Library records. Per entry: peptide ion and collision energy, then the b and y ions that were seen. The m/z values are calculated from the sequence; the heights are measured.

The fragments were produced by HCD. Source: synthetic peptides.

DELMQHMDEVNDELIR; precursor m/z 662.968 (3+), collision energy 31
175.119 (I=0.42) [y1] 245.077 (I=1.00) [b2] 288.203 (I=0.14) [y2] 358.161 (I=0.27) [b3] 401.287 (I=0.23) [y3]
489.201 (I=0.03) [b4] 530.330 (I=0.37) [y4] 645.357 (I=0.40) [y5] 685.822 (I=0.38) [y11^2+] 749.851 (I=0.04) [y12^2+]
754.319 (I=0.09) [b6] 759.400 (I=0.84) [y6] 815.372 (I=0.19) [y13^2+] 858.468 (I=0.18) [y7] 871.914 (I=0.24) [y14^2+]
885.359 (I=0.12) [b7] 987.511 (I=0.08) [y8] 1000.386 (I=0.07) [b8] 1102.537 (I=0.27) [y9] 1228.497 (I=0.04) [b10]
1233.578 (I=0.20) [y10] 1370.637 (I=0.07) [y11]

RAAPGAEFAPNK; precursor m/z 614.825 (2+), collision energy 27
147.113 (I=0.08) [y1] 261.156 (I=0.05) [y2] 299.183 (I=0.06) [b3] 327.172 (I=0.01) [b7^2+] 358.208 (I=0.80) [y3]
400.706 (I=0.05) [b8^2+] 429.246 (I=0.10) [y4] 436.225 (I=0.04) [b9^2+] 524.294 (I=0.03) [b6] 576.314 (I=0.09) [y5]
653.337 (I=0.23) [b7] 705.357 (I=0.01) [y6] 800.405 (I=0.14) [b8] 871.442 (I=1.00) [b9] 930.468 (I=0.05) [y9]
1072.542 (I=0.02) [y11] 1082.538 (I=0.10) [b11]

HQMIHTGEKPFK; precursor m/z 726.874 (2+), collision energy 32
147.113 (I=0.21) [y1] 266.125 (I=1.00) [b2] 294.181 (I=0.19) [y2] 391.234 (I=0.94) [y3] 397.165 (I=0.33) [b3]
467.714 (I=0.06) [b8^2+] 472.253 (I=0.06) [y8^2+] 510.249 (I=0.33) [b4] 519.329 (I=0.25) [y4] 528.795 (I=0.04) [y9^2+]
531.761 (I=0.15) [b9^2+] 580.287 (I=0.06) [b10^2+] 647.308 (I=0.19) [b5] 653.822 (I=0.21) [b11^2+] 658.345 (I=0.23) [y11^2+]
705.393 (I=0.19) [y6] 748.356 (I=0.10) [b6] 805.377 (I=0.06) [b7] 806.441 (I=0.25) [y7] 934.420 (I=0.21) [b8]
943.500 (I=0.42) [y8] 1056.584 (I=0.25) [y9] 1062.515 (I=0.40) [b9] 1187.624 (I=0.65) [y10] 1315.683 (I=0.15) [y11]

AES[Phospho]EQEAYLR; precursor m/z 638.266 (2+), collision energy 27
175.119 (I=0.28) [y1] 201.087 (I=0.45) [b2] 288.203 (I=0.39) [y2] 368.085 (I=0.08) [b3] 390.206 (I=0.07) [y6^2+]
451.266 (I=0.56) [y3] 522.303 (I=0.70) [y4] 625.187 (I=0.05) [b5] 651.346 (I=1.00) [y5] 779.405 (I=0.79) [y6]
908.447 (I=0.33) [y7] 1075.446 (I=0.45) [y8]

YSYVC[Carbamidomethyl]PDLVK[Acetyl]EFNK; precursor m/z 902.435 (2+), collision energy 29
251.103 (I=0.15) [b2] 261.156 (I=0.05) [y2] 408.224 (I=0.06) [y3] 414.166 (I=0.26) [b3] 513.234 (I=0.13) [b4]
537.267 (I=0.09) [y4] 566.306 (I=0.06) [y9^2+] 646.321 (I=0.18) [y10^2+] 673.265 (I=0.03) [b5] 707.372 (I=0.23) [y5]
806.441 (I=0.10) [y6] 919.525 (I=0.09) [y7] 1034.552 (I=0.06) [y8] 1131.604 (I=1.00) [y9] 1291.635 (I=0.55) [y10]
1390.703 (I=0.13) [y11]

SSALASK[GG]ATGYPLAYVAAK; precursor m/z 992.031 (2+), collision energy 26
147.113 (I=0.06) [y1] 218.150 (I=0.17) [y2] 246.108 (I=0.26) [b3] 289.187 (I=0.43) [y3] 359.193 (I=0.28) [b4]
388.255 (I=0.34) [y4] 430.230 (I=0.31) [b5] 517.262 (I=0.14) [b6] 551.319 (I=0.24) [y5] 622.356 (I=0.14) [y6]
716.875 (I=0.05) [b14^2+] 733.904 (I=0.11) [y13^2+] 759.400 (I=0.35) [b7] 777.420 (I=0.29) [y14^2+] 798.407 (I=0.05) [b15^2+]
812.938 (I=0.25) [y15^2+] 830.437 (I=0.39) [b8] 832.493 (I=0.98) [y8] 869.480 (I=0.14) [y16^2+] 883.460 (I=0.04) [b17^2+]
904.999 (I=0.12) [y17^2+] 931.484 (I=0.30) [b9] 988.506 (I=0.11) [b10] 995.556 (I=0.28) [y9] 1052.578 (I=0.77) [y10]
1151.569 (I=0.29) [b11] 1153.625 (I=0.99) [y11] 1224.662 (I=1.00) [y12] 1432.743 (I=0.09) [b14] 1466.800 (I=0.21) [y13]
1553.832 (I=0.30) [y14] 1595.806 (I=0.04) [b15] 1624.869 (I=0.15) [y15] 1694.875 (I=0.05) [b16]

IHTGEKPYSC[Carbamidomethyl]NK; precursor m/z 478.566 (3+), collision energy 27
147.113 (I=0.04) [y1] 251.150 (I=0.43) [b2] 261.156 (I=0.03) [y2] 352.198 (I=0.05) [b3] 382.208 (I=0.02) [b7^2+]
384.671 (I=0.29) [y6^2+] 421.186 (I=0.03) [y3] 448.718 (I=0.04) [y7^2+] 463.740 (I=0.01) [b8^2+] 507.256 (I=0.01) [b9^2+]
508.218 (I=0.11) [y4] 513.240 (I=0.01) [y8^2+] 538.262 (I=0.05) [b5] 541.750 (I=0.13) [y9^2+] 587.271 (I=0.02) [b10^2+]
592.274 (I=1.00) [y10^2+] 644.293 (I=0.02) [b11^2+] 660.804 (I=0.15) [y11^2+] 666.357 (I=0.03) [b6] 671.282 (I=0.10) [y5]
768.334 (I=0.29) [y6] 896.429 (I=0.01) [y7]

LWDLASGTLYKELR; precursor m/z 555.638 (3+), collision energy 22
288.203 (I=0.04) [y2] 300.171 (I=0.35) [b2] 415.198 (I=0.10) [b3] 490.282 (I=0.02) [y8^2+] 528.282 (I=0.02) [b4]
533.798 (I=0.09) [y9^2+] 569.317 (I=0.20) [y10^2+] 625.859 (I=0.15) [y11^2+] 683.372 (I=1.00) [y12^2+] 776.412 (I=0.17) [y13^2+]